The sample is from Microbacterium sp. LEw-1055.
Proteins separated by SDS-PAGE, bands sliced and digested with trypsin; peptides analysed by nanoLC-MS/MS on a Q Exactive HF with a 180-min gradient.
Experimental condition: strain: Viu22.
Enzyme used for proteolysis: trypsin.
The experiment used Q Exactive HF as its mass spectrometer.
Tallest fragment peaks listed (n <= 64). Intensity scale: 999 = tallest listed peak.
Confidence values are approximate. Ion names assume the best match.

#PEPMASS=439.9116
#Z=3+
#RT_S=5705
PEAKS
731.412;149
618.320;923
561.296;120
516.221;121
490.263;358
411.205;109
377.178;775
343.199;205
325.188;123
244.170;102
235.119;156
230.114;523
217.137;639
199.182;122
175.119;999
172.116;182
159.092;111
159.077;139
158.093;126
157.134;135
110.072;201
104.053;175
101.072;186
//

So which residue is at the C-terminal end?
Arginine (R)

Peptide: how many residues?
It has 13 residues.

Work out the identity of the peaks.
175.119	y1 +R
377.178	y3 +SD
490.263	y4 +L
561.296	y5 +A
618.320	y6 +G
731.412	y7 +L
158.093	y1-NH3
217.137	a2
159.077	int SA
230.114	int SAA
343.199	int ISAA
104.053	Imm-M

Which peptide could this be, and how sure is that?
MISAALLGALSDR [95%]

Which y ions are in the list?
y1, y3, y4, y5, y6 and y7.

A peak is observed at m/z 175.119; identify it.
m/z 175.119 is identified as y1, representing the last residue (R), charge 1+.